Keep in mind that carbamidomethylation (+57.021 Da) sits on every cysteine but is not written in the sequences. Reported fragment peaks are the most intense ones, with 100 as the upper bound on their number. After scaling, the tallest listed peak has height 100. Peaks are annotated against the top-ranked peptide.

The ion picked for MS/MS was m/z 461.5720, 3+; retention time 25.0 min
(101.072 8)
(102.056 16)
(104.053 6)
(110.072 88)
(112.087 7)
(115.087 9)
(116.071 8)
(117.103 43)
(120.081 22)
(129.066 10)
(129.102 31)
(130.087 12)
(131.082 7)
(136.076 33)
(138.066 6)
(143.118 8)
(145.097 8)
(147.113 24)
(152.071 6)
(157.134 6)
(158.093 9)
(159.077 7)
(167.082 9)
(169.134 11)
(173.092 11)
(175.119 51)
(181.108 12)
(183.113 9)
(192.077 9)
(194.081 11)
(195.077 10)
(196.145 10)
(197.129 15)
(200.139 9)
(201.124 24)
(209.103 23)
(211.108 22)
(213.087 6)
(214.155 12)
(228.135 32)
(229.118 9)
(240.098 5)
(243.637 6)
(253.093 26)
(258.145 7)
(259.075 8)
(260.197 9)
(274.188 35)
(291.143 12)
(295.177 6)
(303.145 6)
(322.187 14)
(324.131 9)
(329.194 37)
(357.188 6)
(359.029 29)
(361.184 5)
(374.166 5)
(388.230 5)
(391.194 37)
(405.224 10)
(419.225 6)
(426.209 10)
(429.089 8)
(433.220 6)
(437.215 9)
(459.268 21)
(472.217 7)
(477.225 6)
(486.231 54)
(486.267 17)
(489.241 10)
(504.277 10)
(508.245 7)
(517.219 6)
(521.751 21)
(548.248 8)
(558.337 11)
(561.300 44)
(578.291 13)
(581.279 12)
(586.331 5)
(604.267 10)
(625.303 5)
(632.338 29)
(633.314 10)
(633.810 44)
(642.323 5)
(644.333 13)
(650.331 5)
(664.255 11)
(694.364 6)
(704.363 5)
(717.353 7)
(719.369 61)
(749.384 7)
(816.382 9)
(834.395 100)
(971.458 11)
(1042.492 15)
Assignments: 834.40 is y8; 110.07 is immonium H; 719.37 is y7; 486.23 is y9++; 175.12 is y1; 561.30 is y5; 633.81 is y12-NH3++; 391.19 is y3; 228.14 is b2; 632.34 is y6; 253.09 is int. HD; 201.12 is int. LS; 209.10 is int. AH; 211.11 is b2-NH3; 521.75 is y10++; 486.27 is y4-H2O; 102.06 is immonium E; 1042.49 is y10; 322.19 is int. IAH; 578.29 is y11++; 181.11 is int. AH-CO; 971.46 is y9; 633.31 is y12-H2O++; 129.07 is int. AG; 504.28 is y4; 158.09 is y1-NH3; 183.11 is int. LS-H2O; 437.22 is int. IAHD; 324.13 is int. AHD; 200.14 is a2; 816.38 is y8-H2O; 101.07 is immonium Q; 159.08 is int. SA; 258.15 is int. GLS; 112.09 is immonium R-NH3; 131.08 is int. SA-CO; 477.23 is y9-H2O++; 243.64 is y4-H2O++; 374.17 is y3-NH3; 642.32 is y12++
Rank 1: VQIAHDSAGLSER (confident, 99%)
Formula: C57H95N19O21; Calculated mass: 1381.6950 Da; Observed mass: 1381.694 Da; Residues the ladder does not order: S11-E12

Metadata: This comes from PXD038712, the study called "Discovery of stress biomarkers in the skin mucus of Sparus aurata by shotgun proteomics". Sample source (organism): Sparus aurata. Experimental condition: material: skin mucus; treatment: hypoxia. The protease used was trypsin. For these measurements the instrument was Q Exactive.